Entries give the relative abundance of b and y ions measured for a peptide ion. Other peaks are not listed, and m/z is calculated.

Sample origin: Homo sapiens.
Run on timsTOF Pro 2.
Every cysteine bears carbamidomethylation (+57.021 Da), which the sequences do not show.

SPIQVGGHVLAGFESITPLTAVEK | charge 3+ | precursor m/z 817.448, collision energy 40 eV
298.176 = 0.45 b3
375.224 = 0.67 y3
388.706 = 0.42 b8++
426.235 = 1.00 b4
429.750 = 0.44 y8++
438.240 = 0.49 b9++
446.261 = 0.25 y4
494.782 = 0.44 b10++
525.303 = 0.25 b5
530.301 = 0.40 b11++
547.309 = 0.28 y5
558.812 = 0.46 b12++
632.346 = 0.53 b13++
639.346 = 0.30 b7
660.393 = 0.44 y6
667.864 = 0.32 y12++
696.867 = 0.10 b14++
731.893 = 0.32 y14++
740.383 = 0.44 b15++
757.445 = 0.33 y7
776.405 = 0.25 b8
788.435 = 0.45 y15++
847.449 = 0.44 b17++
858.493 = 0.72 y8
875.473 = 0.26 b9
895.975 = 0.39 b18++
963.520 = 0.46 y19++
971.577 = 0.33 y9
988.557 = 0.38 b10
1013.054 = 0.28 y20++
1058.609 = 0.25 y10
1059.595 = 0.30 b11
1116.616 = 0.46 b12
1133.626 = 0.36 y22++
1152.615 = 0.50 b23++
1187.652 = 0.22 y11
1263.684 = 0.17 b13
1334.720 = 0.18 y12
1392.727 = 0.21 b14
1462.779 = 0.12 y14
1479.759 = 0.27 b15

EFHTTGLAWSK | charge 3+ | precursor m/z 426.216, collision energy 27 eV
234.145 = 1.00 y2
414.177 = 0.85 b3
420.224 = 0.96 y3
491.261 = 0.80 y4
515.225 = 0.62 b4
574.298 = 0.65 y10++
604.345 = 0.64 y5
661.367 = 0.37 y6
673.294 = 0.48 b6
786.378 = 0.61 b7
863.462 = 0.57 y8

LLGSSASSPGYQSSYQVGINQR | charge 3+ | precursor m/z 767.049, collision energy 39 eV
303.178 = 0.83 y2
417.220 = 0.15 y3
458.261 = 0.59 b5
530.305 = 0.31 y4
576.294 = 0.46 y10++
587.326 = 1.00 y5
616.330 = 0.58 b7
686.394 = 0.58 y6
703.362 = 0.66 b8
721.855 = 0.41 y12++
750.365 = 0.25 y13++
798.892 = 0.57 y14++
814.453 = 0.52 y7
857.436 = 0.77 b10
885.924 = 0.43 y16++
977.516 = 0.21 y8
1020.500 = 0.36 b11
1064.548 = 0.28 y9
1151.580 = 0.37 y10
1279.639 = 0.34 y11
1322.622 = 0.20 b14

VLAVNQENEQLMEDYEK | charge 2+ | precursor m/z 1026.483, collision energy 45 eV
213.160 = 0.51 b2
284.197 = 0.76 b3
383.265 = 0.41 b4
497.308 = 0.27 b5
554.246 = 0.44 y4
625.367 = 0.37 b6
683.288 = 0.41 y5
754.409 = 0.39 b7
814.329 = 1.00 y6
868.452 = 0.17 b8
927.413 = 0.19 y7
1055.471 = 0.29 y8
1184.514 = 0.18 y9
1238.638 = 0.05 b11
1298.557 = 0.05 y10
1369.678 = 0.22 b12
1427.599 = 0.33 y11
1555.658 = 0.05 y12
1613.748 = 0.05 b14
1669.701 = 0.12 y13

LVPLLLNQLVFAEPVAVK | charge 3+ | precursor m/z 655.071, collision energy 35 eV
246.181 = 0.07 y2
536.381 = 0.07 b5
713.419 = 0.53 y7
714.417 = 0.80 y13++
860.488 = 1.00 y8
959.556 = 0.51 y9

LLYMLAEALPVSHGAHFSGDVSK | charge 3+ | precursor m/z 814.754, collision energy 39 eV
333.213 = 0.29 y3
390.239 = 0.28 b3
448.240 = 0.21 y4
521.279 = 0.33 b4
571.273 = 0.34 y11++
592.294 = 0.21 y6
614.789 = 0.28 y12++
634.363 = 0.47 b5
705.400 = 0.18 b6
712.849 = 0.28 y14++
739.362 = 0.37 y7
748.403 = 0.18 b14++
769.392 = 0.41 y15++
783.921 = 0.41 b15++
804.910 = 0.35 y16++
834.443 = 0.21 b7
869.431 = 1.00 y17++
904.950 = 0.29 y18++
905.480 = 0.33 b8
947.458 = 0.36 y9
961.492 = 0.28 y19++
1004.480 = 0.14 y10
1018.564 = 0.23 b9
1027.012 = 0.24 y20++
1108.544 = 0.28 y21++
1141.538 = 0.28 y11
1327.639 = 0.03 y13
1424.692 = 0.11 y14